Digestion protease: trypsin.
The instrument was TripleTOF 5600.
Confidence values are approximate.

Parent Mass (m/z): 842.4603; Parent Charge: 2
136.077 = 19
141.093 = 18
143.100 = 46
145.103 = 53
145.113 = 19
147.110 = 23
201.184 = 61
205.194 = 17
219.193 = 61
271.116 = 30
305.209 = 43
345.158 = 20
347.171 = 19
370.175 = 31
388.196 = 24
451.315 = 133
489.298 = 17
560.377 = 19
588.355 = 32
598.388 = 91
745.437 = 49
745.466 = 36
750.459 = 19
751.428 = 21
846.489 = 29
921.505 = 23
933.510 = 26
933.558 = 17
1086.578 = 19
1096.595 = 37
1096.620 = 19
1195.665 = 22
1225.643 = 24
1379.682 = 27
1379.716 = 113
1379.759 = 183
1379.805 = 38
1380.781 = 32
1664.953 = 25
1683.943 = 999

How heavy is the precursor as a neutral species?
Multiplying (m/z − 1.00728) by 2 gives a neutral mass of 1682.906 Da.

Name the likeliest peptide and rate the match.
[iTRAQ8plex]-PSVYSTFFK[iTRAQ8plex] (0.99)

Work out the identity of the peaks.
451.32 y1; 598.39 y2; 745.47 y3; 846.49 y4; 1096.60 y6; 1195.67 y7; 489.30 b2; 588.36 b3; 751.43 b4; 1086.58 b7; 921.51 b6-H2O; 560.38 a3; 1683.94 precursor; 136.08 imm(Y); 305.21 cleaved tag